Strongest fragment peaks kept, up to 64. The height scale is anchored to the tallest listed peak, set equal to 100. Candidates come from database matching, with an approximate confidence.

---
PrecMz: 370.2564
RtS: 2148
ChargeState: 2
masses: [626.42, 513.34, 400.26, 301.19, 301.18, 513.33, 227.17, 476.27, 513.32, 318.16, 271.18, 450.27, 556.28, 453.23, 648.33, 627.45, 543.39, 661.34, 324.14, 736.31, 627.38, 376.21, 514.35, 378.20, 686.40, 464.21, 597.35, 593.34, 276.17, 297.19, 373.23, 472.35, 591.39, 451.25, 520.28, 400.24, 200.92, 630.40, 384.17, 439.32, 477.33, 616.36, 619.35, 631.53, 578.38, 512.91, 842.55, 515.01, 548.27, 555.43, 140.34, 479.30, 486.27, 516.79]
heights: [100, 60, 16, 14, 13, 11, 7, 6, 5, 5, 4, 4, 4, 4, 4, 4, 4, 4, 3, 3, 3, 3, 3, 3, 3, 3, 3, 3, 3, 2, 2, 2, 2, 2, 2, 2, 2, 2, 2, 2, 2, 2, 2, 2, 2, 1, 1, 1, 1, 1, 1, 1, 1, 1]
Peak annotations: 301.19 -> y3+, 400.26 -> y4+, 513.34 -> y5+, 626.42 -> y6+, 227.17 -> b2+, 439.32 -> b4+
Peptide matches:
1. ILLVGPK: almost certain
Elemental formula: C36H66N8O8
Monoisotopic mass: 738.5004 Da
Precursor error: -2.9 ppm
Share of listed intensity explained: 58%
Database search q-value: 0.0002
Organism: Candidatus Lokiarchaeum
Order not fixed by the main ion series: G5-K7

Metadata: Sample species: Candidatus Lokiarchaeum ossiferum. The proteins underwent trypsin digestion. Run on timsTOF HT.